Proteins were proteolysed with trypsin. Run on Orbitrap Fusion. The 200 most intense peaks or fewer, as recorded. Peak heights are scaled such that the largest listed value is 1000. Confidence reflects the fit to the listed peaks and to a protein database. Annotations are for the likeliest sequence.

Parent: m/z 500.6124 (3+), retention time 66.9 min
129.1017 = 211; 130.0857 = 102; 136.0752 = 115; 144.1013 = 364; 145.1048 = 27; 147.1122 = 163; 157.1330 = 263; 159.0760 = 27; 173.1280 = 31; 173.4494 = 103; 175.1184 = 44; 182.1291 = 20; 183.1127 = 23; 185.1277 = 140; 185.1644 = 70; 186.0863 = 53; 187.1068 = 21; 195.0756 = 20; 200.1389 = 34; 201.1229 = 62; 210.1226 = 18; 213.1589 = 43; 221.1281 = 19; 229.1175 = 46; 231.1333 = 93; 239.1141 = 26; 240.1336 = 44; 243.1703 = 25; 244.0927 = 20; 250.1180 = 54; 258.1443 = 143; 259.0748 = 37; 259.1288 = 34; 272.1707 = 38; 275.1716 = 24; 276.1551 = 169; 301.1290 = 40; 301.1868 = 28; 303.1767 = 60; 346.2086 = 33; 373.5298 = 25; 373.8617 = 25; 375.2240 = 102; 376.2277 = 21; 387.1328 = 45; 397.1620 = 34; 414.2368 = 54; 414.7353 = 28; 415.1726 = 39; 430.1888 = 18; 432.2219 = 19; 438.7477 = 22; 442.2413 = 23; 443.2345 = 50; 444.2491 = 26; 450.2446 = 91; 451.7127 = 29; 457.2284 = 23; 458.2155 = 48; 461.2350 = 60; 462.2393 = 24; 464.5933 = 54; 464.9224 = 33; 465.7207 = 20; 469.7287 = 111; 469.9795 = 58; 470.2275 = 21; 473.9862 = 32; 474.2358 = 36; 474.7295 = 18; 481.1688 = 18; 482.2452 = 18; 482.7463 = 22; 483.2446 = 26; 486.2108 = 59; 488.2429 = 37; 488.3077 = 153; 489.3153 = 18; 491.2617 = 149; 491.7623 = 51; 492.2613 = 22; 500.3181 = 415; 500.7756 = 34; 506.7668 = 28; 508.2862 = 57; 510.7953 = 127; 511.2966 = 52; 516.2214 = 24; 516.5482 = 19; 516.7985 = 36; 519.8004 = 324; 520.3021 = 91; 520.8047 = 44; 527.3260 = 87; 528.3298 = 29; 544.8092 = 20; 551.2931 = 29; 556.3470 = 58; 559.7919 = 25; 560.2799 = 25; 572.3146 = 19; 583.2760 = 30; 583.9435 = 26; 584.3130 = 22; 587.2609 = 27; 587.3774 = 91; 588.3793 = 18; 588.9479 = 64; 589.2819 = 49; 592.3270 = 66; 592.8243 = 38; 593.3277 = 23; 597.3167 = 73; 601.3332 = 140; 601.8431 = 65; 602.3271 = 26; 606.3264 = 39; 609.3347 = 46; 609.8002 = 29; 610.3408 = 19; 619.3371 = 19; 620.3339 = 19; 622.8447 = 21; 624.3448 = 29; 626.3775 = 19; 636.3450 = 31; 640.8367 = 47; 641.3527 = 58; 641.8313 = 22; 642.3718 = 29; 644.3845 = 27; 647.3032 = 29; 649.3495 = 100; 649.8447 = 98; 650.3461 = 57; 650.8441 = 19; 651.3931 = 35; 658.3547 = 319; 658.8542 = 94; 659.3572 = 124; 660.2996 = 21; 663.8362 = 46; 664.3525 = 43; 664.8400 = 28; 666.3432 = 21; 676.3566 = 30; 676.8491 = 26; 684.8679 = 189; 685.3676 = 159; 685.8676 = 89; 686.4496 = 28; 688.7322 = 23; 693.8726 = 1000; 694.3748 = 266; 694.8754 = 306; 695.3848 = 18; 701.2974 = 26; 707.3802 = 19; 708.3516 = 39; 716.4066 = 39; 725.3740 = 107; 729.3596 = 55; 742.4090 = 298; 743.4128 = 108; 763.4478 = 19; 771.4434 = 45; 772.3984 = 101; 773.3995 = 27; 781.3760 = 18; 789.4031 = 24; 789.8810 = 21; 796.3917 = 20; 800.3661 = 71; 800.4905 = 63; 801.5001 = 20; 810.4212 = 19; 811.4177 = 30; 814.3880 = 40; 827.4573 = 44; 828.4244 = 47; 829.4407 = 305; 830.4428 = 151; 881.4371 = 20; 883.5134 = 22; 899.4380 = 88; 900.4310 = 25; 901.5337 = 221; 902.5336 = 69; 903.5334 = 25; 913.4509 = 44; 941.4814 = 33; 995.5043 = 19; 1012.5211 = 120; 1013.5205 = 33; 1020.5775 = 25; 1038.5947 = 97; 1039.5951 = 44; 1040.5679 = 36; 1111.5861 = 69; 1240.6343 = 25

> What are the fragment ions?
y1 (147.1122), y2 (276.1551), y3 (375.2240), y4 (488.3077), y5 (587.3774), y6 (686.4496), y7 (800.4905), y8 (901.5337), y9 (1038.5947), y9^2 (519.8004), y10^2 (601.3332), y11^2 (658.3547), y12^2 (693.8726), b2 (185.1277), b7 (814.3880), b8 (913.4509), b8^2 (457.2284), b9 (1012.5211), b9^2 (506.7668), y1-H2O (129.1017), y1-NH3 (130.0857), y2-H2O (258.1443), y2-NH3 (259.1288), y9-H2O (1020.5775), y9-H2O^2 (510.7953), y10-H2O^2 (592.3270), y11-H2O^2 (649.3495), y12-H2O^2 (684.8679), a2 (157.1330), int. VL-CO (185.1644), int. AN (186.0863), int. VE-CO (201.1229), int. VL (213.1589), int. VE (229.1175), int. HT (239.1141), int. YH (301.1290), int. TNVV (414.2368), int. NYH (415.1726), int. ANYH (486.2108), int. NYHT (516.2214), imm. Y (136.0752), y3+i (376.2277), y4+i (489.3153), y9-H2O^2+i (511.2966), y9^2+i (520.3021), y9^2+2i (520.8047), y5+i (588.3793), y10-H2O^2+i (592.8243), y10-H2O^2+2i (593.3277), y11^2+i (658.8542), y11^2+2i (659.3572), y12-H2O^2+i (685.3676), y12-H2O^2+2i (685.8676), y12^2+i (694.3748), y12^2+2i (694.8754), y7+i (801.5001), y8+i (902.5336), y8+2i (903.5334), b9+i (1013.5205), y9+i (1039.5951)

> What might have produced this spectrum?
IANYHTNVVLVEK
Confidence in the match: 99%
Other contenders: none

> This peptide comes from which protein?
UPF0597 protein WMQ36_21230 (WMQ36_21230, A0ABV1DAV3, Enterocloster hominis), residues 143 to 155.

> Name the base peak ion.
The signal at m/z 693.8726 is annotated y12^2: the last 12 residues (ANYHTNVVLVEK), charge 2+.

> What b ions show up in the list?
b2, b7, b8 and b9.